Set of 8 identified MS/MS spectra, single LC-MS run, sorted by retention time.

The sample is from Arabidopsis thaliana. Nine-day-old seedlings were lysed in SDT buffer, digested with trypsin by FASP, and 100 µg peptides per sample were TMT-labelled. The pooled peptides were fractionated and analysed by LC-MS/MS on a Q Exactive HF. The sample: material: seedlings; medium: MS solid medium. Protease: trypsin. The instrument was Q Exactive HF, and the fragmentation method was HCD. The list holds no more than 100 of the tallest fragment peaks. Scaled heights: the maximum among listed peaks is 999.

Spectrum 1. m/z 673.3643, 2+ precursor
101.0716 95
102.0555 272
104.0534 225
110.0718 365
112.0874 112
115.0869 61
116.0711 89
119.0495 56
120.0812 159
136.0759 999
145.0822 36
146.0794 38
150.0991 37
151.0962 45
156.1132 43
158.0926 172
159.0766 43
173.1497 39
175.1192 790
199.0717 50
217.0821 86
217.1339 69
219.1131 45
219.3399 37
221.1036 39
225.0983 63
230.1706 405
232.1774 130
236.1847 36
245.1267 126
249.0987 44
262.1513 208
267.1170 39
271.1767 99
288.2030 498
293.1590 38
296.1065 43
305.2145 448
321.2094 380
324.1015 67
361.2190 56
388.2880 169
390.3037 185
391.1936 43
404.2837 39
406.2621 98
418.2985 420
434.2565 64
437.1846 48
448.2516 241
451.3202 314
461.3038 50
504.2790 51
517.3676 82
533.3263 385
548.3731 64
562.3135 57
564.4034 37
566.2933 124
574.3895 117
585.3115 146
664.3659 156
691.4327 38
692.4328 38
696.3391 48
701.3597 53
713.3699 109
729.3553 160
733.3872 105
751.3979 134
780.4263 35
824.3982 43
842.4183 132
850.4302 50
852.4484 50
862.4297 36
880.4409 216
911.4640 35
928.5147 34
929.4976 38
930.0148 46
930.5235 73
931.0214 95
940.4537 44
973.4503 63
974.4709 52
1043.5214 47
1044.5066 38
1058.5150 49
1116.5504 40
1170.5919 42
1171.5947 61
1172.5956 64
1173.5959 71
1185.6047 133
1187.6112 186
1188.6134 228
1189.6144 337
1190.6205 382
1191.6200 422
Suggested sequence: [TMTpro]-TC[Carbamidomethyl]YLSELR
ID confidence: 90%
Competing matches: none
Mods: a TMTpro tag on the N-terminus and carbamidomethylation on C2; Mass error: +8.0 ppm; Explained intensity: 32%; Cleavages seen: 6 of 7; Precursor neutral mass: 1344.714 Da
Assignments: y1 at 175.1192, y2 at 288.2030, y4 at 504.2790, y6 at 780.4263, y7 at 940.4537, b1 at 406.2621, b2 at 566.2933, b3 at 729.3553, b6 at 1058.5150, b7 at 1171.5947, y1-NH3 at 158.0926, y2-NH3 at 271.1767, b5-H2O at 911.4640, a3 at 701.3597, internal C[Carbamidomethyl]YL at 437.1846, E immonium at 102.0555, R-NH3 immonium at 112.0874, Y immonium at 136.0759, cleaved tag at 305.2145, b7 isotope at 1172.5956, b7 2nd isotope at 1173.5959
Further peaks fit a co-eluting peptide: [TMTpro]-IDMSEYMEQHSVSR, charge 3, m/z 672.66; its peaks: y2 at 262.1513, y3 at 361.2190, y4 at 448.2516, b2 at 533.3263, y5 at 585.3115, b3 at 664.3659, y6 at 713.3699, b4 at 751.3979, b5 at 880.4409, y8 at 973.4503

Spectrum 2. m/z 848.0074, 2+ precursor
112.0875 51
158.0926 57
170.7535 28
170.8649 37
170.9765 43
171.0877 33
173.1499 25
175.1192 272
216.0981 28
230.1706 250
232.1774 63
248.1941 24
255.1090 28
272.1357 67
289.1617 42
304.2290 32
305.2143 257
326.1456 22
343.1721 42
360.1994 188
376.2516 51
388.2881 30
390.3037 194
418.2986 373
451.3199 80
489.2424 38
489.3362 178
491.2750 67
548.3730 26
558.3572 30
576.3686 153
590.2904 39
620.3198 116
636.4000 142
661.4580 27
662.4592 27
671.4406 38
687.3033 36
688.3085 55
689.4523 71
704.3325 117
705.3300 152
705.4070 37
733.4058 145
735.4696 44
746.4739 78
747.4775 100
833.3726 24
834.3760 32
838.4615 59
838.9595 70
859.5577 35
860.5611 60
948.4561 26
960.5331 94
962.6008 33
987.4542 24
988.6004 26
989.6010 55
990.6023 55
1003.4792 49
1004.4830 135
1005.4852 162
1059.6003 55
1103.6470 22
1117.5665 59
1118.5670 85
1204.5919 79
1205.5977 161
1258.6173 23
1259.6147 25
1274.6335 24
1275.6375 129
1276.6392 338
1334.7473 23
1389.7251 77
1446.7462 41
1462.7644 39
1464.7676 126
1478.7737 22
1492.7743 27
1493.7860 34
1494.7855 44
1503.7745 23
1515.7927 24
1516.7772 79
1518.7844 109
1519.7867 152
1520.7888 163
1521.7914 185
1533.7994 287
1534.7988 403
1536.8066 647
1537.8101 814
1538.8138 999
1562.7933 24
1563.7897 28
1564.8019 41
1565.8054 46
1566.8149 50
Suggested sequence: [TMTpro]-ADELINVGQK[TMTpro]
ID confidence: 90%
Competing matches: none
Mods: a TMTpro tag on the N-terminus and a TMTpro tag on K10; Mass error: +8.4 ppm; Explained intensity: 11%; Cleavages seen: 7 of 9; Precursor neutral mass: 1694.000 Da
Assignments: y1 at 451.3199, y3 at 636.4000, y4 at 735.4696, y6 at 962.6008, b1 at 376.2516, b2 at 491.2750, b3 at 620.3198, b4 at 733.4058, b6 at 960.5331, b7 at 1059.6003, a4 at 705.4070, cleaved tag at 305.2143
Further peaks fit a co-eluting peptide: [TMTpro]-LASIGLENTEANR, charge 2, m/z 846.47; its peaks: y1 at 175.1192, y2 at 289.1617, y3 at 360.1994, y4 at 489.2424, b2 at 489.3362, b3 at 576.3686, y5 at 590.2904, b4 at 689.4523, y6 at 704.3325, b5 at 746.4739, y7 at 833.3726, b6 at 859.5577, b7 at 988.6004, y9 at 1003.4792, y12 at 1274.6335

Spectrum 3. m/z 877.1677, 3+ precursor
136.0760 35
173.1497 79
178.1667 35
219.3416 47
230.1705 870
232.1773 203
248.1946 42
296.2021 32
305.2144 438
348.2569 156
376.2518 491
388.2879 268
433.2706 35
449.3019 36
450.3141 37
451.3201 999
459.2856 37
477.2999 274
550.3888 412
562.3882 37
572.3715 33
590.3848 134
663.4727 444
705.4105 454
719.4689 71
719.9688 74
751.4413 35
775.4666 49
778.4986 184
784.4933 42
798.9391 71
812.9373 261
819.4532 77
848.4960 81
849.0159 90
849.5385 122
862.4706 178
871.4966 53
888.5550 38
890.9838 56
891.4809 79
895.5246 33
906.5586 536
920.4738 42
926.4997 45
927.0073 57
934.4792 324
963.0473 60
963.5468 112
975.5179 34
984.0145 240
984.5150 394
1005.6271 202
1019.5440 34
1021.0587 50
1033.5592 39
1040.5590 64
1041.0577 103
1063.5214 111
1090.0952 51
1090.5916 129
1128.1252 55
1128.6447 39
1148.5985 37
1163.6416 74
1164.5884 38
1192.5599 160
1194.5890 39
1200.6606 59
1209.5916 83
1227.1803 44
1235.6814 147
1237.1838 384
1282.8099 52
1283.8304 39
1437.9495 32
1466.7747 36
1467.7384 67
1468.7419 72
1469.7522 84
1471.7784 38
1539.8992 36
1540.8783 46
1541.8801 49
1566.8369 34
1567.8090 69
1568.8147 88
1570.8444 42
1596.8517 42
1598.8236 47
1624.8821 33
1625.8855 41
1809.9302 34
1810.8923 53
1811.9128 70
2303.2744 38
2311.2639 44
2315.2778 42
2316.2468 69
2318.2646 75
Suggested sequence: [TMTpro]-ATLDNDEEK[TMTpro]VGADIVK[TMTpro]
ID confidence: 99%
Competing matches: none
Mods: a TMTpro tag on the N-terminus, a TMTpro tag on K9 and a TMTpro tag on K16; Mass error: +0.8 ppm; Explained intensity: 63%; Cleavages seen: 15 of 15; Species: Arabidopsis thaliana; Precursor neutral mass: 2628.481 Da
Assignments: y1 at 451.3201, y2 at 550.3888, y3 at 663.4727, y4 at 778.4986, y5 at 849.5385, y6 at 906.5586, y7 at 1005.6271, y8^2 at 719.4689, y12^2 at 963.0473, b1 at 376.2518, b2 at 477.2999, b3 at 590.3848, b4 at 705.4105, b5 at 819.4532, b6 at 934.4792, b7 at 1063.5214, b8 at 1192.5599, b9 at 1624.8821, b9^2 at 812.9373, b10^2 at 862.4706, b11^2 at 890.9838, b12^2 at 926.4997, b13^2 at 984.0145, b14^2 at 1040.5590, b15^2 at 1090.0952, y6-H2O at 888.5550, b2-H2O at 459.2856, b3-H2O at 572.3715, a1 at 348.2569, a2 at 449.3019, a3 at 562.3882, parent-NH3^3 at 871.4966, cleaved tag at 305.2144, y8^2 isotope at 719.9688, b11^2 isotope at 891.4809, b12^2 isotope at 927.0073, y12^2 isotope at 963.5468, b13^2 isotope at 984.5150, b14^2 isotope at 1041.0577, b15^2 isotope at 1090.5916, b9 isotope at 1625.8855

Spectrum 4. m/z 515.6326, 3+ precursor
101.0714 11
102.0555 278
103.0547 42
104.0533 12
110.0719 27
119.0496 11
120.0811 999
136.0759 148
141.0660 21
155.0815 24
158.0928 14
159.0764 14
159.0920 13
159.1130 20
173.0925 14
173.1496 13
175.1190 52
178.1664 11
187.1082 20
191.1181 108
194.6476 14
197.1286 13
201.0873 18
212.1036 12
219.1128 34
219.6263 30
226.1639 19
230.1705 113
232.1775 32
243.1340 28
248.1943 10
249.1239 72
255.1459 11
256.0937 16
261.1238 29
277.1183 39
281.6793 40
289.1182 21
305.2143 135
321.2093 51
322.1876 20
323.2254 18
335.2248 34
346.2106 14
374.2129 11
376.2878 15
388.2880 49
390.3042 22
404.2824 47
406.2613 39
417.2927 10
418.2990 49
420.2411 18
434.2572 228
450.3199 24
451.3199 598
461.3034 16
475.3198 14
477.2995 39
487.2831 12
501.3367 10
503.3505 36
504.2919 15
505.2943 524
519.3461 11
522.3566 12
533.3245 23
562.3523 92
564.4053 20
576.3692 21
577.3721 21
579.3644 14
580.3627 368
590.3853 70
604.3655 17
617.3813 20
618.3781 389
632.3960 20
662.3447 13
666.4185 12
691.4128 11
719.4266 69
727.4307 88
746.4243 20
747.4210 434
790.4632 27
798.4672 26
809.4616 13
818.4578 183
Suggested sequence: [TMTpro]-EALEAFEK[TMTpro]
ID confidence: 99%
Competing matches: none
Mods: a TMTpro tag on the N-terminus and a TMTpro tag on K8; Mass error: +1.1 ppm; Explained intensity: 77%; Cleavages seen: 7 of 7; Precursor neutral mass: 1543.876 Da
Assignments: y1 at 451.3199, y1^2 at 226.1639, y2 at 580.3627, y3 at 727.4307, y4 at 798.4672, b1 at 434.2572, b2 at 505.2943, b3 at 618.3781, b4 at 747.4210, b5 at 818.4578, y2-H2O at 562.3523, y2-H2O^2 at 281.6793, b2-H2O at 487.2831, a1 at 406.2613, a2 at 477.2995, a3 at 590.3853, a4 at 719.4266, a5 at 790.4632, internal EA-CO at 173.0925, internal AF-CO at 191.1181, internal EA at 201.0873, internal AF at 219.1128, internal LE at 243.1340, internal FE-CO at 249.1239, internal FE at 277.1183, E immonium at 102.0555, F immonium at 120.0811, cleaved tag at 305.2143

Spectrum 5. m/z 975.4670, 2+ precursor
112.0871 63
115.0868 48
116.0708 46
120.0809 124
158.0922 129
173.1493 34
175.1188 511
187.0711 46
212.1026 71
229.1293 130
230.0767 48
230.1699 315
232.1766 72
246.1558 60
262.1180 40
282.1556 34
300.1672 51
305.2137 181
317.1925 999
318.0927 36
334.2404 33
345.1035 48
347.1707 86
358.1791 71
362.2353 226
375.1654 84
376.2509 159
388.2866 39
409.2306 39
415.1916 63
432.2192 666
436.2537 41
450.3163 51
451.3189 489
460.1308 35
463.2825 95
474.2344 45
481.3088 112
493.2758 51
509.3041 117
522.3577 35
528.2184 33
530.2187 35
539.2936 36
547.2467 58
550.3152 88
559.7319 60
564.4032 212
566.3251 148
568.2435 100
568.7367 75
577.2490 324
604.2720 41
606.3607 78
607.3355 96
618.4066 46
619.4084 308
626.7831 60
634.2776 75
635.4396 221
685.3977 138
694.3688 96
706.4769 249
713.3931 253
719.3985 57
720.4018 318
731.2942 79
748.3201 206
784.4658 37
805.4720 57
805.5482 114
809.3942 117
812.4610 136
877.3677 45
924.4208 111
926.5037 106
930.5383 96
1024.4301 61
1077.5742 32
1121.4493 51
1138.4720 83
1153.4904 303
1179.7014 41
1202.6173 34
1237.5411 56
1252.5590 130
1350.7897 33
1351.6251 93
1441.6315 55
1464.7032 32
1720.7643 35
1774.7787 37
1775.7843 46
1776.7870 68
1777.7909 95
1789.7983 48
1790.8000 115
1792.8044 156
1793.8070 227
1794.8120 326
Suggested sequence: [TMTpro]-GFGFVNFENSDDAAR
ID confidence: 99%
Competing matches: none
Mods: a TMTpro tag on the N-terminus; Mass error: -2.3 ppm; Explained intensity: 43%; Cleavages seen: 14 of 14; Precursor neutral mass: 1948.919 Da
Assignments: y1 at 175.1188, y2 at 246.1558, y3 at 317.1925, y4 at 432.2192, y5 at 547.2467, y6 at 634.2776, y7 at 748.3201, y8 at 877.3677, y9 at 1024.4301, y10 at 1138.4720, y11 at 1237.5411, y13 at 1441.6315, b1 at 362.2353, b2 at 509.3041, b3 at 566.3251, b4 at 713.3931, b5 at 812.4610, b6 at 926.5037, b8 at 1202.6173, y1-NH3 at 158.0922, y2-NH3 at 229.1293, y3-NH3 at 300.1672, y4-NH3 at 415.1916, y5-NH3 at 530.2187, y7-NH3 at 731.2942, y10-NH3 at 1121.4493, a1 at 334.2404, a2 at 481.3088, a4 at 685.3977, a5 at 784.4658, internal SDD at 318.0927, R-NH3 immonium at 112.0871, F immonium at 120.0809, cleaved tag at 305.2137

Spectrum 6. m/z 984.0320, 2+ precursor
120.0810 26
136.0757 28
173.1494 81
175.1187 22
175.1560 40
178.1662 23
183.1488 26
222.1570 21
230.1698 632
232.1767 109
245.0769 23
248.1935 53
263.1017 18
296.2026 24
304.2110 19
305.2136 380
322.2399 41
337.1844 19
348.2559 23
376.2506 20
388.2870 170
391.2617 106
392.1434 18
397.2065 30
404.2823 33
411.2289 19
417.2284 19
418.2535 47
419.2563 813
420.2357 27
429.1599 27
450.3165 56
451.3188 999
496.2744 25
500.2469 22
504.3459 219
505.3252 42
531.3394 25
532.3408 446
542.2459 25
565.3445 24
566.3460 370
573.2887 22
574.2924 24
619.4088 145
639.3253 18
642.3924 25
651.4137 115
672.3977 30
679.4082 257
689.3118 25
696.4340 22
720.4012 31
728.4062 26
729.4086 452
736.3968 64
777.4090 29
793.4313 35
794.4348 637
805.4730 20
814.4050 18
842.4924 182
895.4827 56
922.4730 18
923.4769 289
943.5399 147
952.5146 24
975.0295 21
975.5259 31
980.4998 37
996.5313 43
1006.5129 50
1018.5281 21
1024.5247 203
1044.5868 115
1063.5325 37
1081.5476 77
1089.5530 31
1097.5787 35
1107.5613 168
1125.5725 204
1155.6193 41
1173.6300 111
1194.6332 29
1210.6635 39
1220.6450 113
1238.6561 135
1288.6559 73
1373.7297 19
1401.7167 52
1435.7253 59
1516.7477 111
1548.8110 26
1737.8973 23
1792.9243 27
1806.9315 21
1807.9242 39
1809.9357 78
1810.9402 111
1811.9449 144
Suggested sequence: [TMTpro]-NLFDETTLYDK[TMTpro]
ID confidence: 99%
Competing matches: none
Mods: a TMTpro tag on the N-terminus and a TMTpro tag on K11; Mass error: -2.5 ppm; Explained intensity: 71%; Cleavages seen: 10 of 10; Precursor neutral mass: 1966.049 Da
Assignments: y1 at 451.3188, y2 at 566.3460, y3 at 729.4086, y4 at 842.4924, y5 at 943.5399, y6 at 1044.5868, y7 at 1173.6300, y8 at 1288.6559, y9 at 1435.7253, y10 at 1548.8110, b1 at 419.2563, b2 at 532.3408, b3 at 679.4082, b4 at 794.4348, b5 at 923.4769, b6 at 1024.5247, b7 at 1125.5725, b8 at 1238.6561, b9 at 1401.7167, b10 at 1516.7477, y7-H2O at 1155.6193, b4-NH3 at 777.4090, b6-H2O at 1006.5129, b7-H2O at 1107.5613, b8-H2O at 1220.6450, a1 at 391.2617, a2 at 504.3459, a3 at 651.4137, a5 at 895.4827, a6 at 996.5313, a7 at 1097.5787, a8 at 1210.6635, a9 at 1373.7297, parent-H2O^2 at 975.0295, parent-NH3^2 at 975.5259, internal DE at 245.0769, internal FD at 263.1017, internal FDE at 392.1434, F immonium at 120.0810, Y immonium at 136.0757, cleaved tag at 305.2136

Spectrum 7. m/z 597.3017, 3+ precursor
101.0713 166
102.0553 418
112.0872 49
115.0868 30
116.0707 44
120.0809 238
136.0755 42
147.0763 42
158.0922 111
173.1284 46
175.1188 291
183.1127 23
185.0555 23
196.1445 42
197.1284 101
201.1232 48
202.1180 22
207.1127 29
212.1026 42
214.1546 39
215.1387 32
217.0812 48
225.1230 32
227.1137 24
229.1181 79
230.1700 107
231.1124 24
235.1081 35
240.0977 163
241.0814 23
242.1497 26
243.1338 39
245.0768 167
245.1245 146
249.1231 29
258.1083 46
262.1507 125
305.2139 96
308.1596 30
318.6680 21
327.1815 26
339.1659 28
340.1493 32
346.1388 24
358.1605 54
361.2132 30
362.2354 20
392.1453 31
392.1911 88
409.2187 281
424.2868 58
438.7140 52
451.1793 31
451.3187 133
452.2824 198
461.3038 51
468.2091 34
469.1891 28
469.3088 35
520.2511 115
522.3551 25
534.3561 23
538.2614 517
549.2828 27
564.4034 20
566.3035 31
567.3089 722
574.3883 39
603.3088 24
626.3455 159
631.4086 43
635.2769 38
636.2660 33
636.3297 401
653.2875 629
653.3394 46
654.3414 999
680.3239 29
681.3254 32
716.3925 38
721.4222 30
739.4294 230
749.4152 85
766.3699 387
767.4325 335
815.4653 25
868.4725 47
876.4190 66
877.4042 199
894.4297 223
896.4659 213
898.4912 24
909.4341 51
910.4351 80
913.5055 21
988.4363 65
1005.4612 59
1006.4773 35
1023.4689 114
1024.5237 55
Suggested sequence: [TMTpro]-FDSLEQLDEFSR
ID confidence: 99%
Competing matches: none
Mods: a TMTpro tag on the N-terminus; Mass error: -1.2 ppm; Explained intensity: 78%; Cleavages seen: 11 of 11; Species: Arabidopsis thaliana; Precursor neutral mass: 1788.883 Da
Assignments: y1 at 175.1188, y2 at 262.1507, y3 at 409.2187, y4 at 538.2614, y5 at 653.2875, y6 at 766.3699, y7 at 894.4297, y8 at 1023.4689, b1 at 452.2824, b2 at 567.3089, b3 at 654.3414, b5 at 896.4659, b6 at 1024.5237, y1-NH3 at 158.0922, y2-NH3 at 245.1245, y3-NH3 at 392.1911, y4-H2O at 520.2511, y5-H2O at 635.2769, y5-NH3 at 636.2660, y7-H2O at 876.4190, y7-NH3 at 877.4042, y7-H2O^2 at 438.7140, y8-H2O at 1005.4612, b3-H2O at 636.3297, b4-H2O at 749.4152, a1 at 424.2868, a3 at 626.3455, a5 at 868.4725, internal SL-CO at 173.1284, internal SL-H2O at 183.1127, internal SL at 201.1232, internal FS-CO at 207.1127, internal QL-CO at 214.1546, internal LE-CO at 215.1387, internal DE-CO at 217.0812, internal LE-H2O at 225.1230, internal LD at 229.1181, internal FS at 235.1081, internal EQ-H2O at 240.0977, internal QL at 242.1497, internal LE at 243.1338, internal DE at 245.0768, internal EQ at 258.1083, internal LDE-H2O at 340.1493, internal LDE at 358.1605, internal DEF at 392.1453, Q immonium at 101.0713, E immonium at 102.0553, R-NH3 immonium at 112.0872, F immonium at 120.0809, cleaved tag at 305.2139

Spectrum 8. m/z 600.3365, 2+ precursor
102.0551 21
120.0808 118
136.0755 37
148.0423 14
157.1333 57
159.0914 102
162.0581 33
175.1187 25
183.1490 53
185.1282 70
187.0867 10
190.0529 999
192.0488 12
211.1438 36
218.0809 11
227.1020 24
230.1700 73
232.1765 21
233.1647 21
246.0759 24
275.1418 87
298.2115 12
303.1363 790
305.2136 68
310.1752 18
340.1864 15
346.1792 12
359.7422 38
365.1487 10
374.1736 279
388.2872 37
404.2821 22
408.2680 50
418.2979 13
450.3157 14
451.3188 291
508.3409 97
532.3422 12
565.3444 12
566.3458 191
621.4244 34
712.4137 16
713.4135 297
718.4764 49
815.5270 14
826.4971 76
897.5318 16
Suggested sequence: [Acetyl]-M[Oxidation]LAIFDK[TMTpro]
ID confidence: 99%
Competing matches: none
Mods: acetylation on the N-terminus, oxidation on M1 and a TMTpro tag on K7; Mass error: -0.7 ppm; Explained intensity: 79%; Cleavages seen: 6 of 6; Species: Arabidopsis thaliana; Precursor neutral mass: 1198.658 Da
Assignments: y1 at 451.3188, y2 at 566.3458, y3 at 713.4135, y4 at 826.4971, y5 at 897.5318, b1 at 190.0529, b2 at 303.1363, b3 at 374.1736, b3-CH4SO at 310.1752, a1 at 162.0581, a2 at 275.1418, a3 at 346.1792, internal LA-CO at 157.1333, internal LA at 185.1282, internal LAI at 298.2115, F immonium at 120.0808, cleaved tag at 305.2136